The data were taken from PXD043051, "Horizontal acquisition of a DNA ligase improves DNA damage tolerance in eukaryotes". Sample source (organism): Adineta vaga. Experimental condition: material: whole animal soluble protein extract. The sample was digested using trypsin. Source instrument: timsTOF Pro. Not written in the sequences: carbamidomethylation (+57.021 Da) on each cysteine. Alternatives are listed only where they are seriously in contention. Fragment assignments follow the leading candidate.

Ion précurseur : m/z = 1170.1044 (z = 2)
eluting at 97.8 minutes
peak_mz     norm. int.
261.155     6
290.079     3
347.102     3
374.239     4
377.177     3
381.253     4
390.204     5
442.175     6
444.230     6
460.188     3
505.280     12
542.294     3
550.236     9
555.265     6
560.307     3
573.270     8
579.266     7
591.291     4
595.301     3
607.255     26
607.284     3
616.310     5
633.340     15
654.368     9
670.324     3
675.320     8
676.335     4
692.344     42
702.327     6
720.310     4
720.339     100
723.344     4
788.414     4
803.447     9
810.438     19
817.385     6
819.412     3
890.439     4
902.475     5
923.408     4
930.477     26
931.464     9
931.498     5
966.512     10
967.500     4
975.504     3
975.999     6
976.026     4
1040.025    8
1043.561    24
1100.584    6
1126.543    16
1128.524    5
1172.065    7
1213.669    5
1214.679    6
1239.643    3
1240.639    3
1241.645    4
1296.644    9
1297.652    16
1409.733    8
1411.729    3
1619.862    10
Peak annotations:
mz,ion
720.339,b6
692.344,a6
607.255,b5
930.477,b8
1043.561,b9
810.438,y14^2
1126.543,y9
633.340,y5
505.280,y4
966.512,y8
1619.862,y14
1296.644,y11
654.368,int. PILGIC
550.236,b4
803.447,y7
1409.733,y12
1040.025,y18^2
975.999,y17^2 isotope
444.230,int. LGIC
1100.584,b10
817.385,b7
1214.679,b11 isotope
702.327,b6-H2O
390.204,b3
616.310,y5-NH3
1213.669,b11
381.253,int. GLPI
374.239,y3
290.079,int. EC
975.504,y17^2
347.102,int. ECG
460.188,int. ECGL
Interpretation: LFECGLPILGICYGLQMLNK, 99%
Chemical formula: C106H171N25O28S3 | Cleavages seen: 15 of 19 | Measured neutral mass: 2338.194 Da